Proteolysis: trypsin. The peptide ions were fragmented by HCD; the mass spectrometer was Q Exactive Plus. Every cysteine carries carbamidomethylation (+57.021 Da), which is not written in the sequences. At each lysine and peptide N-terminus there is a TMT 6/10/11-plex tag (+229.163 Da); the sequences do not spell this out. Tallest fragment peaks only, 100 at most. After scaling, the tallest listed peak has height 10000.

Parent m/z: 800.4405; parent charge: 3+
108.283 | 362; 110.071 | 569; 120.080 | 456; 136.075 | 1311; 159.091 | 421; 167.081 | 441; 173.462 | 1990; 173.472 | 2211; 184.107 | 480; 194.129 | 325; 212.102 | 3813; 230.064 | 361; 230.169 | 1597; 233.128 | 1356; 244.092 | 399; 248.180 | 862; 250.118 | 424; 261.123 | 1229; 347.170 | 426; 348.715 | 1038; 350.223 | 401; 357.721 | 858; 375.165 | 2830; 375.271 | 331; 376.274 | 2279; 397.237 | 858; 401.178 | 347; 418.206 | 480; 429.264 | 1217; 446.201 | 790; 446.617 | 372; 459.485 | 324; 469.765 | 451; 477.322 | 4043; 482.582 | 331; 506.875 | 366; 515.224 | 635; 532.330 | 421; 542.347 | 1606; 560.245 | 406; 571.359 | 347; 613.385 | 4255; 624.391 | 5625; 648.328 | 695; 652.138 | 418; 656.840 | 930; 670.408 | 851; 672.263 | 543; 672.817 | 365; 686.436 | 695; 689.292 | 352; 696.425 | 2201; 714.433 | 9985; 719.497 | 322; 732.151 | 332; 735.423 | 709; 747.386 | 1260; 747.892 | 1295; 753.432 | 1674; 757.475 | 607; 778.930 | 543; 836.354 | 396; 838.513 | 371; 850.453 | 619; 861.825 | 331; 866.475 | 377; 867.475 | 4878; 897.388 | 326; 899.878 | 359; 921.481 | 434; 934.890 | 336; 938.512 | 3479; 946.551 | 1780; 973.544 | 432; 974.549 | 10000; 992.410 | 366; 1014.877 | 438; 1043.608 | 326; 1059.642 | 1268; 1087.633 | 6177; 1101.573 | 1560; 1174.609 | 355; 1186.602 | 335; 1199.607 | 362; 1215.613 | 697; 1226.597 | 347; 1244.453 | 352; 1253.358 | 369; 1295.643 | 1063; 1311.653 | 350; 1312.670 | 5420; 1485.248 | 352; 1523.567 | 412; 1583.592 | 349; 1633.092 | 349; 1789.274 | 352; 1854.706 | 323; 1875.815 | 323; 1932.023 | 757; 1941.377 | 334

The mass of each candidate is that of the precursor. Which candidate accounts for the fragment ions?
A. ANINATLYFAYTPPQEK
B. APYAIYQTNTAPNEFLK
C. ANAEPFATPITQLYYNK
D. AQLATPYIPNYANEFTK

D, peptide AQLATPYIPNYANEFTK. b and y ions with a match: 1 for A, 1 for B, 2 for C and 16 for D.

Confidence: secure, 99%
Peaks accounted for: [(120.080, "immonium F"), (136.075, "immonium Y"), (184.107, "int PN-CO"), (212.102, "int PN"), (230.169, "tag ion"), (233.128, "int PY-CO"), (244.092, "int NE"), (261.123, "int PY"), (375.165, "int PNY"), (376.274, "y_1"), (429.264, "b_2"), (446.201, "int PNYA"), (477.322, "y_2"), (542.347, "b_3"), (560.245, "int PNYAN"), (613.385, "b_4"), (624.391, "y_3"), (648.328, "y_9-NH3++"), (656.840, "y_9++"), (686.436, "a_5"), (696.425, "b_5-H2O"), (714.433, "b_5"), (735.423, "y_4-H2O"), (753.432, "y_4"), (850.453, "y_5-NH3"), (867.475, "y_5"), (921.481, "y_6-NH3"), (938.512, "y_6"), (946.551, "a_7"), (974.549, "b_7"), (1059.642, "a_8"), (1087.633, "b_8"), (1101.573, "y_7"), (1215.613, "y_8"), (1295.643, "y_9-NH3"), (1312.670, "y_9")]